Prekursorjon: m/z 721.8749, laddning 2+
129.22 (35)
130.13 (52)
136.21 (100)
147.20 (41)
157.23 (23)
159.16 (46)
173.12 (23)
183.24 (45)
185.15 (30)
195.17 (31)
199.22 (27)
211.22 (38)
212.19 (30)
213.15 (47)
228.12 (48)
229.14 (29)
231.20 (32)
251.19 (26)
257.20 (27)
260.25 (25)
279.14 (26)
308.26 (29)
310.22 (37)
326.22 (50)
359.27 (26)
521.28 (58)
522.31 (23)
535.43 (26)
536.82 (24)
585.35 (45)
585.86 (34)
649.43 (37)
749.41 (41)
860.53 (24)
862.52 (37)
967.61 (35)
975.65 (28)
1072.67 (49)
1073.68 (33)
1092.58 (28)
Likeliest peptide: WSPPLINNPNYK, probability 0.99
Mods: none
Error: -0.1 ppm
Share of listed intensity explained: 38%
Measured neutral mass: 1441.735 Da
Order not fixed by the main ion series: W1-S2, P9-N10
Ion assignments: 129.22 y1-H2O, 136.21 Imm-Y, 147.20 y1, 310.22 y2, 521.28 y4, 522.31 y4 isotope, 536.82 y9++, 585.35 y10++, 749.41 y6, 862.52 y7, 975.65 y8, 1072.67 y9, 1073.68 y9 isotope

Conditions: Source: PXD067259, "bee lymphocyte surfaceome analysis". Sample: Apis mellifera. Proteins were proteolysed with trypsin. Which instrument and fragmentation? Orbitrap Exploris 240 and HCD. Fragment m/z values are accurate only to about 0.5.